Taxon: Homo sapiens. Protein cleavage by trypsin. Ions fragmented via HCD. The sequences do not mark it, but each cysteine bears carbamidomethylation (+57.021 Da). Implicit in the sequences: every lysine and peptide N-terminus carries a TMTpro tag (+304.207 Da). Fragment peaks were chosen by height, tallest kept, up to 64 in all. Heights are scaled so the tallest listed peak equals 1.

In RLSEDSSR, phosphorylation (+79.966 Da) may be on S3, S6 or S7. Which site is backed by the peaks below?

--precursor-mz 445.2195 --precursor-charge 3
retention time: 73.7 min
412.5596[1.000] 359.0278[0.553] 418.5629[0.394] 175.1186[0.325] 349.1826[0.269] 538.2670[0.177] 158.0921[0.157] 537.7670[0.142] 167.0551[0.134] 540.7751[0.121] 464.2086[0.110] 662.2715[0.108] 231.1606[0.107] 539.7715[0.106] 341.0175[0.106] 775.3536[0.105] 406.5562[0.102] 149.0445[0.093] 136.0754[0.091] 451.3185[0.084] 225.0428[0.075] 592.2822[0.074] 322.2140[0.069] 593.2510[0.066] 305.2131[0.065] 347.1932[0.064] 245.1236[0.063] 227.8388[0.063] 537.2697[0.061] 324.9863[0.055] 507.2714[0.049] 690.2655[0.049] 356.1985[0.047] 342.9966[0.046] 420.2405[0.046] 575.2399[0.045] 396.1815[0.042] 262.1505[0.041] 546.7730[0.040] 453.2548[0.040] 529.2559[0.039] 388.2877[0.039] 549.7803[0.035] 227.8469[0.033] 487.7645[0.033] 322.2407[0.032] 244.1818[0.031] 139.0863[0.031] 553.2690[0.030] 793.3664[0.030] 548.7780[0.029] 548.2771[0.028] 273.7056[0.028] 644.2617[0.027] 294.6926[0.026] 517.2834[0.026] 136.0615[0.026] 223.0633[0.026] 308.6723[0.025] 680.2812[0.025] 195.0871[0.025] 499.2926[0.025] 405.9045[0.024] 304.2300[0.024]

Modification site S3, peptide RLS(+79.97)EDSSR. Supporting ion data: y3 at 349.1826, y4 at 464.2086 and y5 at 593.2510. Fit: S3, not S6. With the modification on S3 there is a fit to y3 at 349.1826, y4 at 464.2086 and y5 at 593.2510; with it on S7 there is not.

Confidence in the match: 99%
Peaks accounted for: y1 +R 175.1186 | y2 +S 262.1505 | y3 +S 349.1826 | y4 +D 464.2086 | y5 +E 593.2510 | b1^2 +R 231.1606 | y1-17 158.0921 | y2-17 245.1236 | y5-18 575.2399 | y6-98 662.2715 | y7-98 775.3536 | b3-98^2 322.2140 | b6-98^2 487.7645 | precursor-98^3 412.5596 | whole tag 305.2131